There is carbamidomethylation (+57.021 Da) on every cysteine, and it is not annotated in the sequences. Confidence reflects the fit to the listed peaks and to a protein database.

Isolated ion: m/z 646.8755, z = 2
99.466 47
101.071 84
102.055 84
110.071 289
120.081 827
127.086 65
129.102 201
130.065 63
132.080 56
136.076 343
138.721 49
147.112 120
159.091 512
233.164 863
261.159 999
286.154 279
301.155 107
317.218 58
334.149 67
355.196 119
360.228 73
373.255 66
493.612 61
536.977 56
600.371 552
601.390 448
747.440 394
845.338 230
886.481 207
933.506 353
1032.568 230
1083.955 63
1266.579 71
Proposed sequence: LFVWFPVSAVK
Match probability: 0.99
PTMs: none | Explained intensity: 62% | Observed mass: 1291.736 Da | Order not fixed by the main ion series: L1-F2, P6-S8, A9-V10
Identified fragments: 120.081 immonium F, 129.102 y(1)-H2O, 147.112 y(1), 159.091 immonium W, 233.164 a(2), 261.159 b(2), 286.154 int(VW), 317.218 y(3), 355.196 int(PVSA), 360.228 b(3), 600.371 y(6), 747.440 y(7)

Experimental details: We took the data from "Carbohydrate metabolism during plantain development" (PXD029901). Taxonomy: Musa AAB Group. Experimental condition: material: fruit pulp; extract: phenol extraction, ammonium acetate precipitation, tryptic digest. Peptides were generated by digestion with trypsin. Spectra from Q Exactive.